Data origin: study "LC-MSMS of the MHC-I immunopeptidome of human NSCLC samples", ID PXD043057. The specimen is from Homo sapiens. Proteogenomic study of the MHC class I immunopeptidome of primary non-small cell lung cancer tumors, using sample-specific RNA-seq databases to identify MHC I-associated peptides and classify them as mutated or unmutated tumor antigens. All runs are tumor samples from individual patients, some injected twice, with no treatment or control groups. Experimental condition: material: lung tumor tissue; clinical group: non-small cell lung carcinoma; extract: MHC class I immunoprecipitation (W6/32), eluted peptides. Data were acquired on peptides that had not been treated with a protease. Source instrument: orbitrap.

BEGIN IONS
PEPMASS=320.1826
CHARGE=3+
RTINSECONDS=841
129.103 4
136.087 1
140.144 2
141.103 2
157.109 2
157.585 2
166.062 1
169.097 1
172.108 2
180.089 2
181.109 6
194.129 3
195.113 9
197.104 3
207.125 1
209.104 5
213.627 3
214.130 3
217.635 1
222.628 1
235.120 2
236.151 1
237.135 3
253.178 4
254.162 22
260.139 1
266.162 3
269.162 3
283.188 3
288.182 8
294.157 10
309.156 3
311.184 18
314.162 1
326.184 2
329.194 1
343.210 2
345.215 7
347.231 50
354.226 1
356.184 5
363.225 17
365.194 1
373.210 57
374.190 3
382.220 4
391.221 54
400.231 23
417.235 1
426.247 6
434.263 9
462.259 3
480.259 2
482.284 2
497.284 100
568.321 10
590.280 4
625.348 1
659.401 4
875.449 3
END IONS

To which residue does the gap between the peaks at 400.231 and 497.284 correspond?
Spacing 97.053 -> proline (P), residue mass 97.053.

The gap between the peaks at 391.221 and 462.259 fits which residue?
They sit 71.038 apart, and that matches alanine (A) (residue mass 71.037).

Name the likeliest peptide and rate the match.
RPHAPGRPA (prob. 0.99)

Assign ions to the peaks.
y3: 343.21
y3++: 172.11
y4: 400.23
y5: 497.28
y6: 568.32
b2: 254.16
b3: 391.22
b4: 462.26
y2-H2O: 169.10
y3-NH3: 326.18
y4-H2O: 382.22
y5-NH3: 480.26
b2-H2O: 236.15
b2-NH3: 237.14
b3-H2O: 373.21
b4-H2O++: 222.63
a3: 363.23
a4: 434.26
internal HA-CO: 181.11
internal PH-CO: 207.13
internal HA: 209.10
internal GR: 214.13
internal PH: 235.12
internal PGR: 311.18

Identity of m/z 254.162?
m/z 254.162 is identified as b2, representing the first 2 residues (RP), charge 1+.